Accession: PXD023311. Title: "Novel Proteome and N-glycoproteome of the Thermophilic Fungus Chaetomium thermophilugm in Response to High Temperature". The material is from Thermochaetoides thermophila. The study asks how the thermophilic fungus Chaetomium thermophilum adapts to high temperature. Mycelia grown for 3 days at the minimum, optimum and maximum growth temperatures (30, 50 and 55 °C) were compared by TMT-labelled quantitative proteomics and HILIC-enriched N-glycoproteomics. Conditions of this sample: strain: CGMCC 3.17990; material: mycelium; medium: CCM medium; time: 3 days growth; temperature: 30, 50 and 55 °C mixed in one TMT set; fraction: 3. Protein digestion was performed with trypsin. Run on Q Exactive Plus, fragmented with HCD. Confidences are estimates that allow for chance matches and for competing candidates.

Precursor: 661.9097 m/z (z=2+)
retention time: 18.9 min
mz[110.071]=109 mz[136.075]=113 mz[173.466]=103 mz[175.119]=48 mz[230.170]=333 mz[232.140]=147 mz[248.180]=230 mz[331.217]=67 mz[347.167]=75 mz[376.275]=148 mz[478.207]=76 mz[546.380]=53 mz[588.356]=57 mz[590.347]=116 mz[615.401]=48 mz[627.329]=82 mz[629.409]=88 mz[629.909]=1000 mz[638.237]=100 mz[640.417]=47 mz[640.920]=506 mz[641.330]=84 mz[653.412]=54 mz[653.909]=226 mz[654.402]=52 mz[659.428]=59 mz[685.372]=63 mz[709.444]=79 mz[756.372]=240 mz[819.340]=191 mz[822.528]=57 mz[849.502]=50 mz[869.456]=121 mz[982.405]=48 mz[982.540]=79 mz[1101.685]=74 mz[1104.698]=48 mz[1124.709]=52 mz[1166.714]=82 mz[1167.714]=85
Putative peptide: [+229.1629]-ATSVVM[+15.9949]LK[+229.1629]
Estimated confidence: 90%
PTMs: a TMT 6/10/11-plex tag on the N-terminus, oxidation on M6 and a TMT 6/10/11-plex tag on K8
Formula: C53[13C]8H109N11[15N]2O16S
Theoretical neutral mass: 1321.8045 Da
Precursor error: +0.3 ppm
Share of listed intensity explained: 29%
Bonds covered: 2 of 7
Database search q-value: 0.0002
Protein match: H/ACA ribonucleoprotein complex subunit 2 (CTHT_0063460, G0SEE5)
Protein's organism: Chaetomium thermophilum
Neutral mass: 1321.805 Da
Annotation: 376.275 = y1, 588.356 = b4, 629.909 = precursor-CH4SO 2+, 230.170 = whole tag